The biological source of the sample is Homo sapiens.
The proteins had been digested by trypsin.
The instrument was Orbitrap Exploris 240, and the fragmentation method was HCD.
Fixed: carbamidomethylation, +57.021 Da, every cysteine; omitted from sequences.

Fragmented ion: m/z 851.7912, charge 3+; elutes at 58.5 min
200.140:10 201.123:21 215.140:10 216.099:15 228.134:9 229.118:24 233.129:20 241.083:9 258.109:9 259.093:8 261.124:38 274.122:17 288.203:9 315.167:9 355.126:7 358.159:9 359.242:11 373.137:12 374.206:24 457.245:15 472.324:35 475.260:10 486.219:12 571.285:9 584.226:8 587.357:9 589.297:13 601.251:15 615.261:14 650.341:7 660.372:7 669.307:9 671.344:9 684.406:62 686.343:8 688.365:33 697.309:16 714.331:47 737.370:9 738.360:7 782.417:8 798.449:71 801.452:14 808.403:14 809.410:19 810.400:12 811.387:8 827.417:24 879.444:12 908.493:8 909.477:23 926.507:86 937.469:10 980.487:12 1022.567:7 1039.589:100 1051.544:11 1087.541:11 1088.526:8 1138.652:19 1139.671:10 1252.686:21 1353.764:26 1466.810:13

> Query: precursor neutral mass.
By the relation M = (m/z − 1.00728) × 3, M is 2552.352 Da.

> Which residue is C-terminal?
R, that is, arginine.

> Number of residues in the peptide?
Its length is 22 residues.

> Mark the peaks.
y2 +LR at 288.203, y3 +A at 359.242, y4 +L at 472.324, y5 +D at 587.357, y6 +P at 684.406, y7 +N at 798.449, y8 +Q at 926.507, y9 +L at 1039.589, y10 +V at 1138.652, y11 +N at 1252.686, y12 +T at 1353.764, y13 +I at 1466.810, b2 +VE at 229.118, b3 +E at 358.159, b5 +EN at 601.251, b6 +I at 714.331, b7 +I at 827.417, b9 +PY at 1087.541, y8-H2O at 908.493, y8-NH3 at 909.477, y9-NH3 at 1022.567, b5-NH3 at 584.226, b6-NH3 at 697.309, b7-H2O at 809.410, b7-NH3 at 810.400, a2 at 201.123, internal-NI-CO at 200.140, internal-IT at 215.140, internal-TN at 216.099, internal-NI at 228.134, internal-PY-CO at 233.129, internal-EE-H2O at 241.083, internal-EE at 259.093, internal-PY at 261.124, internal-TNV at 315.167, internal-EEN-H2O at 355.126, internal-EEN at 373.137, internal-IPY at 374.206, internal-EENI at 486.219, internal-PYITN at 589.297, internal-PYITNV at 688.365

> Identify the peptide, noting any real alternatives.
VEEENIIPYITNVLQNPDLALR
Est. probability: 0.99
Not ruled out: none close

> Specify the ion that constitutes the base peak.
m/z 1039.589 corresponds to y9, i.e. the last 9 residues (LQNPDLALR), charge 1+.

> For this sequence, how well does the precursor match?
Calc. m/z 851.7901, error +1.2 ppm.

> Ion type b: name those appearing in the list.
b2, b3, b5, b6, b7 and b9.